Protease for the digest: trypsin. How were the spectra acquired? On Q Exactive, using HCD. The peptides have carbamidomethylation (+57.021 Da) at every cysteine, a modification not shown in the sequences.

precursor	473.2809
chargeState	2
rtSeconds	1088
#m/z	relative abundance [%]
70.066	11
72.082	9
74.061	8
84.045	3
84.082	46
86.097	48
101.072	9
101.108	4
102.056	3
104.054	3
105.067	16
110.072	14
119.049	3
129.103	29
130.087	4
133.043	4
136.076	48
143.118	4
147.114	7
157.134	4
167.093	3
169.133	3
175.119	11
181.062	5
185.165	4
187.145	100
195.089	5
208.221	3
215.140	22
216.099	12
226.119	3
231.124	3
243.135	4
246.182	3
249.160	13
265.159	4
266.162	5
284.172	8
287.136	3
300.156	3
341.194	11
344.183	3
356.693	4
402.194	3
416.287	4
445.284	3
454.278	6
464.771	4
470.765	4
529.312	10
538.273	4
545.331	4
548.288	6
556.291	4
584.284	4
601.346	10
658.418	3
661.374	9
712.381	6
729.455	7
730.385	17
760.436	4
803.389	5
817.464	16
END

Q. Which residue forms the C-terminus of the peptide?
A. Arginine, i.e. R.

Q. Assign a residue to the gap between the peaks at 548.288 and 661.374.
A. gap=113.086; residue=leucine or isoleucine (L/I); residue mass=113.084

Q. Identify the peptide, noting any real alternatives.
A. KGVIELMR
Match confidence: 99%

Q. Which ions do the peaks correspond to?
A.
175.119,y(1)
548.288,y(4)
661.374,y(5)
760.436,y(6)
817.464,y(7)
101.108,a(1)
464.771,prec-17(2+)
72.082,immonium V
84.045,immonium E-18
84.082,immonium K-17
86.097,immonium L/I
102.056,immonium E
104.054,immonium M

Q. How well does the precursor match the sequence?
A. Computed m/z 473.2811, giving -0.5 ppm error.

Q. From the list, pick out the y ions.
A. y1, y4, y5, y6 and y7.

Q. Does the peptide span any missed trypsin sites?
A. Yes: after K1 (1 in all).

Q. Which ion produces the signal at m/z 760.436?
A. Ion y(6) is the peak at m/z 760.436: the last 6 residues (VIELMR), charge 1+.